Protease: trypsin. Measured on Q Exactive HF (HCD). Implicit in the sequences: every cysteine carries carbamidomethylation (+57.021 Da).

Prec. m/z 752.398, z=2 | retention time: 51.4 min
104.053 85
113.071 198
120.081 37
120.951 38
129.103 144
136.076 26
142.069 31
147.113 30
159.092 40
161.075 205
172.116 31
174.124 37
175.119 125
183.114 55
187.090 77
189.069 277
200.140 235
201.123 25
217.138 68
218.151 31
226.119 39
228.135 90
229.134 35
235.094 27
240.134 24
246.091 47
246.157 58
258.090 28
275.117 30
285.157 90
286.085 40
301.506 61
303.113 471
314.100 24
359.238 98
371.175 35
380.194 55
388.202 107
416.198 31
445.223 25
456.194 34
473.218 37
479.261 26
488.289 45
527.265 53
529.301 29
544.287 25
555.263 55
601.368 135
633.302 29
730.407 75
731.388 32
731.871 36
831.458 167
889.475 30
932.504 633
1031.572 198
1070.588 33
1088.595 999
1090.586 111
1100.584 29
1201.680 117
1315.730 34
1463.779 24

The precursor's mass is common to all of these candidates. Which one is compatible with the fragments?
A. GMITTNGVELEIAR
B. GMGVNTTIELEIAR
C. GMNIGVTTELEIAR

The answer is C, GMNIGVTTELEIAR. Totals of matched b and y ions: 8 for A, 9 for B and 16 for C.

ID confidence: 99%
Peak identities:
y1	175.119
y2	246.157
y3	359.238
y4	488.289
y5	601.368
y6	730.407
y7	831.458
y8	932.504
y9	1031.572
y10	1088.595
y11	1201.680
y12	1315.730
b2	189.069
b3	303.113
b4	416.198
b5	473.218
y10-H2O	1070.588
b3-NH3	286.085
b5-NH3	456.194
b6-NH3	555.263
a2	161.075
a3	275.117
a4	388.202
a5	445.223
internal-VT-H2O	183.114
internal-NI-CO	200.140
internal-VT	201.123
internal-NI	228.135
internal-MN	246.091
internal-NIG	285.157
imm. M	104.053